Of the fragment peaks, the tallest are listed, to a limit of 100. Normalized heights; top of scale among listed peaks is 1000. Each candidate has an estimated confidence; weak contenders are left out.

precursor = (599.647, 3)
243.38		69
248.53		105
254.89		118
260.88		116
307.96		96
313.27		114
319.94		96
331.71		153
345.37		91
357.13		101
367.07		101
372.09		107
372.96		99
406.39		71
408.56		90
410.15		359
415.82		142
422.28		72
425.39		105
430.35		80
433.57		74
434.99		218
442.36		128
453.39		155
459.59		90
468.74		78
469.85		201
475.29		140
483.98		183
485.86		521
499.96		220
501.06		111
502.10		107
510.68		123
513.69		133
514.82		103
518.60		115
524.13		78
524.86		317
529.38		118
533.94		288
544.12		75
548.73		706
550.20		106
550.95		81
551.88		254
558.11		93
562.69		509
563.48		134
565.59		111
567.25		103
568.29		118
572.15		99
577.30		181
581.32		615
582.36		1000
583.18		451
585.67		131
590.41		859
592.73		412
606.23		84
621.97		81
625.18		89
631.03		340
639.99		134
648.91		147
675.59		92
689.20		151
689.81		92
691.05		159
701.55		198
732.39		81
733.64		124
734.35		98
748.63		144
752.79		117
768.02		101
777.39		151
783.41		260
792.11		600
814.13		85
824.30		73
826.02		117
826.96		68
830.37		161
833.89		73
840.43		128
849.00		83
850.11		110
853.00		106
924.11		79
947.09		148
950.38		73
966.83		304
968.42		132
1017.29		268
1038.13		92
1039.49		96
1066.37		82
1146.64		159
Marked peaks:
313.27	y3-H2O
415.82	y8²⁺
434.99	b8²⁺
548.73	b10²⁺
590.41	y11²⁺
648.91	b12²⁺
701.55	y7
748.63	y14²⁺
792.11	y15²⁺
826.02	b16²⁺
830.37	y8
950.38	b9-NH3
Interpretation: VDSTKSYSVEEAVALAK
Est. probability: 0.99
PTMs: none; Formula: C78H129N19O29; Intensity explained: 20%; Bonds covered: 8 of 16; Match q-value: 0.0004; Precursor neutral mass: 1795.919 Da

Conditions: Sample organism: Trichococcus patagoniensis. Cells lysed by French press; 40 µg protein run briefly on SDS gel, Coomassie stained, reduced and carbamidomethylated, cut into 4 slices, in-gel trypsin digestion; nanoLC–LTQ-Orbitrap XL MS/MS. Experimental condition: strain: DSM 18806T; material: cells; treatment: growth at 30 °C; extract: French press lysate, in-gel tryptic digest; fraction: gel slice c. Proteins were digested with trypsin. Fragmented by CID. Fragment masses are of low resolution, good to about 0.5 m/z.